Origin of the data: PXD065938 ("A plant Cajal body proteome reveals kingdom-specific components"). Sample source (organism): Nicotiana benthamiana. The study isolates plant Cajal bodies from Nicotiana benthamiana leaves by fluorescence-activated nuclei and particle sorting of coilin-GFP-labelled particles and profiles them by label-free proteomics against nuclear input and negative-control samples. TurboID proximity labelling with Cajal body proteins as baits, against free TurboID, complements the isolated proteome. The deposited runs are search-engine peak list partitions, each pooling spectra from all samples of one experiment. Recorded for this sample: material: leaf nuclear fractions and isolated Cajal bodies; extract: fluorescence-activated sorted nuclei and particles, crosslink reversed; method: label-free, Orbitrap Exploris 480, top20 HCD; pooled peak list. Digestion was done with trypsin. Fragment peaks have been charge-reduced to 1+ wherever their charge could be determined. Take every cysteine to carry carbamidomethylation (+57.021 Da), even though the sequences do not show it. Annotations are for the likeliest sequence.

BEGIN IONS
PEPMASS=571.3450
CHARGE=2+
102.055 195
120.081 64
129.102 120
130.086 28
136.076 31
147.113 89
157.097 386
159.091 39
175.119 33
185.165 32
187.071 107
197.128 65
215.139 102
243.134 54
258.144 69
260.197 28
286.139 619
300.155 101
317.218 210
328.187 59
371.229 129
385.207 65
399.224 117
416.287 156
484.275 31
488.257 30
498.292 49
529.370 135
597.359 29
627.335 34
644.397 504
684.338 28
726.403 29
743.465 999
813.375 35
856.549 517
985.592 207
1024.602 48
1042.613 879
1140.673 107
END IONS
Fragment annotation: [(147.113, "y1 +K"), (260.197, "y2 +L"), (317.218, "y3 +G"), (416.287, "y4 +V"), (529.370, "y5 +I"), (644.397, "y6 +D"), (743.465, "y7 +V"), (856.549, "y8 +I"), (985.592, "y9 +E"), (1042.613, "y10 +G"), (157.097, "b2 +VG"), (286.139, "b3 +E"), (399.224, "b4 +I"), (498.292, "b5 +V"), (726.403, "b7 +DI"), (130.086, "y1-NH3"), (1024.602, "y10-H2O"), (129.102, "a2"), (258.144, "a3"), (371.229, "a4"), (187.071, "internal GE"), (215.139, "internal EI-CO"), (243.134, "internal EI"), (300.155, "internal GEI"), (328.187, "internal IVD"), (385.207, "internal DIVG"), (102.055, "imm(E)")]
Top hit: VGEIVDIVGLK
Reliability: 99%
Alternative assignments: none found
Modified residues: none; Calculated monoisotopic mass: 1140.6754 Da; Mass error: +0.0 ppm; Bond coverage: 10 of 10; Neutral mass: 1140.675 Da; Residues whose order the peaks leave open: none